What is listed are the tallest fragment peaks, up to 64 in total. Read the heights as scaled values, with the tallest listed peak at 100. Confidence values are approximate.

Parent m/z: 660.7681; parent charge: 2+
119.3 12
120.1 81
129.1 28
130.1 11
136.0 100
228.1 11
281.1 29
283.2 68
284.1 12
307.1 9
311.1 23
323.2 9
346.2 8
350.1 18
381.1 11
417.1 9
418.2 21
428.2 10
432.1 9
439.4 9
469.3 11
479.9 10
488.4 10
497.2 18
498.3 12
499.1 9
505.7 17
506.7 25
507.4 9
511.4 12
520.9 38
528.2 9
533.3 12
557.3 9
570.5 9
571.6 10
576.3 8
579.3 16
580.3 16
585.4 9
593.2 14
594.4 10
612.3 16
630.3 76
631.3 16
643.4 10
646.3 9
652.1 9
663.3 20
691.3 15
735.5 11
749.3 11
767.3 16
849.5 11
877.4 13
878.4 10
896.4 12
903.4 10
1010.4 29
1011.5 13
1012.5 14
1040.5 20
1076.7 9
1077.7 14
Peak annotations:
281.1	y2
418.2	y3
533.3	y4
630.3	y5
767.3	y6
896.4	y7
1010.4	y8
505.7	y8²⁺
579.3	y9²⁺
311.1	b2
691.3	b5
903.4	b7
1040.5	b8
520.9	b8²⁺
612.3	y5-H2O
749.3	y6-H2O
283.2	a2
1012.5	a8
120.1	F immonium
631.3	y5 13C
1011.5	y8 13C
What it could be:
1. YFNEHPDHFD: 99%
Molecular formula: C61H73N15O19
Theoretical neutral mass: 1319.5207 Da
Share of listed intensity explained: 48%
Backbone bonds with an ion: 8 of 9
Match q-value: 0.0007
Protein: Fructose-bisphosphate aldolase (Ccel_2222, B8I4R0)
Residues: 272-281

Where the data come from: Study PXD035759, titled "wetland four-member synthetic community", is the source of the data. Sample conditions: organism: Ruminiclostridium cellulolyticum + Desulfovibrio vulgaris + Methanospirillum hungatei + Methanosaeta concilii; strain: H10 + Hildenborough + JF-1 + GP6; material: cells (quad-culture cell pellet); medium: modified VM medium with 10 g/L cellulose. Digestion of the proteins employed trypsin. Instrument: LTQ Orbitrap Elite, HCD. MS2 resolution: low (0.5 m/z tolerance).